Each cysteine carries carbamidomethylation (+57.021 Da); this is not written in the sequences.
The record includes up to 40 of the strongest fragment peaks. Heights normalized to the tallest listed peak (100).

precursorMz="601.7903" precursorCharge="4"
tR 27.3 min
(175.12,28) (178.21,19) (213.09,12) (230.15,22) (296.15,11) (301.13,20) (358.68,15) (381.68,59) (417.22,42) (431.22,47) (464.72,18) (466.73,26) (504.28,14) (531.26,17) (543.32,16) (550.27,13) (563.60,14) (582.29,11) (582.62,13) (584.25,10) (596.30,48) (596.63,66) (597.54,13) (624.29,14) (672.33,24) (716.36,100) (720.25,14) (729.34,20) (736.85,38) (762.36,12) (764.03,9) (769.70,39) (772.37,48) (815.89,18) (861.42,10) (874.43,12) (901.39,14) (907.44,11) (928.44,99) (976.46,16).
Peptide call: SGRGLDGAVDMGAR[Deamidated]GAAACDLVQR (confidence 40%)
Annotation:
(175.12,28)(y1) (178.21,19)(?) (213.09,12)(?) (230.15,22)(?) (296.15,11)(?) (301.13,20)(?) (358.68,15)(?) (381.68,59)(?) (417.22,42)(?) (431.22,47)(y7++) (464.72,18)(b10++) (466.73,26)(y8++) (504.28,14)(?) (531.26,17)(?) (543.32,16)(?) (550.27,13)(?) (563.60,14)(?) (582.29,11)(?) (582.62,13)(?) (584.25,10)(?) (596.30,48)(?) (596.63,66)(?) (597.54,13)(precursor-NH3++++) (624.29,14)(?) (672.33,24)(?) (716.36,100)(?) (720.25,14)(?) (729.34,20)(?) (736.85,38)(b16++) (762.36,12)(?) (764.03,9)(?) (769.70,39)(?) (772.37,48)(b17++) (815.89,18)(?) (861.42,10)(y7) (874.43,12)(?) (901.39,14)(?) (907.44,11)(?) (928.44,99)(b10) (976.46,16)(?).

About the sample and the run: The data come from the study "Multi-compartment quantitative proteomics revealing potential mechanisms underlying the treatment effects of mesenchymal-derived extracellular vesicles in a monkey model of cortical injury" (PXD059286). The sample comes from Macaca mulatta. Conditions of this sample: material: depleted plasma; health: cortical injury of primary motor cortex; time: 14 days after injury (before second infusion). The protease here was trypsin. Instrument: Orbitrap Fusion Lumos, HCD.